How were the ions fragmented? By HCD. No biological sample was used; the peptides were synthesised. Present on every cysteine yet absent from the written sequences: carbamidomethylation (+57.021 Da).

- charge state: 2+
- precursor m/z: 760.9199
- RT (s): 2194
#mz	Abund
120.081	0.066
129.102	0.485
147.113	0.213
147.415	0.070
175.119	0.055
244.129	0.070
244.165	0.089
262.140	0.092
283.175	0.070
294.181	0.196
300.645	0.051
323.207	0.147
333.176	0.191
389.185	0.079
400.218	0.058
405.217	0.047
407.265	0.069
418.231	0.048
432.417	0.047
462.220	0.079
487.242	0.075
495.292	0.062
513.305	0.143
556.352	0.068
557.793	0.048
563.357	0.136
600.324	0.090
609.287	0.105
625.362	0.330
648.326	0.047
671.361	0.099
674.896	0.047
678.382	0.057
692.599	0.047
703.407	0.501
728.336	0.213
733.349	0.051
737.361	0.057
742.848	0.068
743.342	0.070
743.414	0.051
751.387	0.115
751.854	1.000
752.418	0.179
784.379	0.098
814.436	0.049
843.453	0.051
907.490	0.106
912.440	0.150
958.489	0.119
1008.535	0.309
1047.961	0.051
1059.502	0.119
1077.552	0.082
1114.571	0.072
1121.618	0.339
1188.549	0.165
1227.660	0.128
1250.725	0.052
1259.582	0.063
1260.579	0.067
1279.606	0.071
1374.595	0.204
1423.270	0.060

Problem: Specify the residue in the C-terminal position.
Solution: Lysine, symbol K.

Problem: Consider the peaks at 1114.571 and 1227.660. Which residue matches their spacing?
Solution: For a gap of 113.089, the match is leucine or isoleucine (L/I), with residue mass 113.084.

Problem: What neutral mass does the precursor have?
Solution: First m/z − 1.00728, then × 2: 1519.825 Da.

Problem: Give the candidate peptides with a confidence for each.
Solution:
1. DGVKLTTQDGVIFK | very high

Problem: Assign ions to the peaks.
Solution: 147.113 (y1), 294.181 (y2), 407.265 (y3), 563.357 (y5), 678.382 (y6), 907.490 (y8), 1008.535 (y9), 1121.618 (y10), 625.362 (y11^2), 674.896 (y12^2), 703.407 (y13^2), 400.218 (b4), 513.305 (b5), 843.453 (b8), 958.489 (b9), 1114.571 (b11), 557.793 (b11^2), 1227.660 (b12), 129.102 (y1-H2O), 495.292 (b5-H2O), 244.129 (a3), 120.081 (imm. F)

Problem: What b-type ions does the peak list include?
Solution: b4, b5, b8, b9, b11 and b12.

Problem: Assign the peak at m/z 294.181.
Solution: m/z 294.181 represents y2, namely the last 2 residues (FK), charge 1+.

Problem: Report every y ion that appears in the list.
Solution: y1, y2, y3, y5, y6, y8, y9, y10, y11, y12 and y13.